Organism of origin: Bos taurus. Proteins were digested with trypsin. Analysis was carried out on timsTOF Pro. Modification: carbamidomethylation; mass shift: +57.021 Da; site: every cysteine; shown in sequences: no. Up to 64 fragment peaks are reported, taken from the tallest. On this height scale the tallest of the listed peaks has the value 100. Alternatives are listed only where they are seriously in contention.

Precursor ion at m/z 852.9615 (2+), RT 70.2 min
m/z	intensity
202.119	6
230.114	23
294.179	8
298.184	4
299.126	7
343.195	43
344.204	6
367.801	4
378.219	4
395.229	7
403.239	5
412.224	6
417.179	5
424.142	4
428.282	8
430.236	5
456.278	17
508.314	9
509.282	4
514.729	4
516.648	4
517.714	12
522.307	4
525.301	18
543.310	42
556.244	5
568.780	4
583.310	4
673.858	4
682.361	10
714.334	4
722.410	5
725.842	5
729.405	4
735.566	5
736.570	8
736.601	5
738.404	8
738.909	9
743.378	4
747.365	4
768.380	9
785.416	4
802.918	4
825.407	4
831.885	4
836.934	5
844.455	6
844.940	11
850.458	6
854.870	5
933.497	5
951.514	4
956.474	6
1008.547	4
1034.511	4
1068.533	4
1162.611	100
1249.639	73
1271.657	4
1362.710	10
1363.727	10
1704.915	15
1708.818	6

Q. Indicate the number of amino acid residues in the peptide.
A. The peptide is 15 residues long.

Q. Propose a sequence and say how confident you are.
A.
  TQILSPNTQDVLTFK 99%

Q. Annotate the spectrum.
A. y2 (294.179), y3 (395.229), y4 (508.314), y6 (722.410), y7 (850.458), y8 (951.514), y10 (1162.611), y11 (1249.639), y12 (1362.710), y13^2 (738.404), b2 (230.114), b3 (343.195), b4 (456.278), b5 (543.310), y8-H2O (933.497), y13-H2O^2 (729.405), b5-H2O (525.301), a2 (202.119), a4 (428.282), precursor-NH3^2 (844.455), precursor (1704.915), y13^2 M+1 (738.909)

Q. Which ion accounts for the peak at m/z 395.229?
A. The ion y3 gives the peak at m/z 395.229; it corresponds to the last 3 residues (TFK), charge 1+.